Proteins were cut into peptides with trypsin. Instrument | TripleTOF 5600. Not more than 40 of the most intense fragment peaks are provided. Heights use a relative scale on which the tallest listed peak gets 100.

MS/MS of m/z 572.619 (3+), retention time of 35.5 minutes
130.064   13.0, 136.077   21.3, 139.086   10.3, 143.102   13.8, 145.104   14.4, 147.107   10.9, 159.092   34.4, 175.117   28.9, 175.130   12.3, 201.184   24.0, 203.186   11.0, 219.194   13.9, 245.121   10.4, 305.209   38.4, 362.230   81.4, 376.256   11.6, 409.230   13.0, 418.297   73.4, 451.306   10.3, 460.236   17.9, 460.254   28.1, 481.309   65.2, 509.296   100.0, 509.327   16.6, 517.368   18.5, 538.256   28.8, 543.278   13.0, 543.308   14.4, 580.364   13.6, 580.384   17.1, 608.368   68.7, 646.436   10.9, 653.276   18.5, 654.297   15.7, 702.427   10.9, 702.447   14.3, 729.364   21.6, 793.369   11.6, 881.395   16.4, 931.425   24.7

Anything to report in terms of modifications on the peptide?
Yes. On the peptide: an iTRAQ 8-plex tag on the N-terminus and oxidation on M8.

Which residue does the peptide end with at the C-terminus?
Arginine (R)

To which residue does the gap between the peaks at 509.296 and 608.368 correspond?
The distance between the peaks is 99.072, which fits the residue mass of valine (V), 99.068.

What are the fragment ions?
175.117: y1+ | 460.254: y4+ | 793.369: y6+ | 362.230: b1+ | 509.296: b2+ | 608.368: b3+ | 729.364: y6-CH4SO+ | 931.425: y8-CH4SO+ | 481.309: a2+ | 580.384: a3+ | 159.092: imm(W) | 305.209: intact tag

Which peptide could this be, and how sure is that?
[iTRAQ8plex]-GFVISDWM[Oxidation]GIDR
Probability: 0.99

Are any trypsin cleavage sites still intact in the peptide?
The peptide contains none.

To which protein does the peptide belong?
beta-glucosidase (Ahy_B07g088346, A0A444YE88), residues 306 to 317 (shared; other genes: 1).